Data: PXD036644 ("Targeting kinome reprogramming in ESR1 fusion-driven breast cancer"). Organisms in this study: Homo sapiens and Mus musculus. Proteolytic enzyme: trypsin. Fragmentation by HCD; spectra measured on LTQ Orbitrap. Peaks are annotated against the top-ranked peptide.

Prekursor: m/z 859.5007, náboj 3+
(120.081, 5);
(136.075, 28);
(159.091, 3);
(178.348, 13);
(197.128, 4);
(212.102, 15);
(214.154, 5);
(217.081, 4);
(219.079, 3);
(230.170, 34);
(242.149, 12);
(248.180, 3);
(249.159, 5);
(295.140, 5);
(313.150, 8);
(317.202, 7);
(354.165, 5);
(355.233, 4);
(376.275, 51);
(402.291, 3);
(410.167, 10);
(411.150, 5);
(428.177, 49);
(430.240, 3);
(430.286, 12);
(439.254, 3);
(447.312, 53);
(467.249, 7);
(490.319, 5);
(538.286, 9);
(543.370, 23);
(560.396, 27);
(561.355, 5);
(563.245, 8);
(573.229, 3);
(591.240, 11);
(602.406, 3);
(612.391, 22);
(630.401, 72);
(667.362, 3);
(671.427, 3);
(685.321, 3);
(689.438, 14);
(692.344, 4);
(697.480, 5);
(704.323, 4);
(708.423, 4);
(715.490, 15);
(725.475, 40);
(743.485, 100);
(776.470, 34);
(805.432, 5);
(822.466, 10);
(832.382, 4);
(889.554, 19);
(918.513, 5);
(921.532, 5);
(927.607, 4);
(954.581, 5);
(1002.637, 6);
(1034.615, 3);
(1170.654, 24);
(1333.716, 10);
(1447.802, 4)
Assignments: 376.275 [y1], 447.312 [y2], 560.396 [y3], 689.438 [y4], 776.470 [y5], 889.554 [y6], 1002.637 [y7], 317.202 [b1], 430.286 [b2], 543.370 [b3], 630.401 [b4], 743.485 [b5], 954.581 [b7], 1170.654 [b9], 1333.716 [b10], 671.427 [y4-H2O], 612.391 [b4-H2O], 725.475 [b5-H2O], 402.291 [a2], 602.406 [a4], 715.490 [a5], 212.102 [int PN], 214.154 [int IQ-CO], 217.081 [int TD], 242.149 [int IQ], 295.140 [int PNT-H2O], 313.150 [int PNT], 355.233 [int IQL], 428.177 [int PNTD], 591.240 [int PNTDY], 704.323 [int PNTDYI], 136.075 [imm. Y], 230.170 [whole tag]
Interpretation: (tmt)-SLLSIPNTDYIQLLSEIAK(tmt)
Match probability: 99%
Precursor mass error: -2.9 ppm
Share of listed intensity explained: 82%
Backbone bonds with an ion: 15 of 18
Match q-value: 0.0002
Protein's organism: Homo sapiens
Neutral mass: 2575.480 Da
Residues whose order the peaks leave open: P6-N7, T8-D9, I11-Q12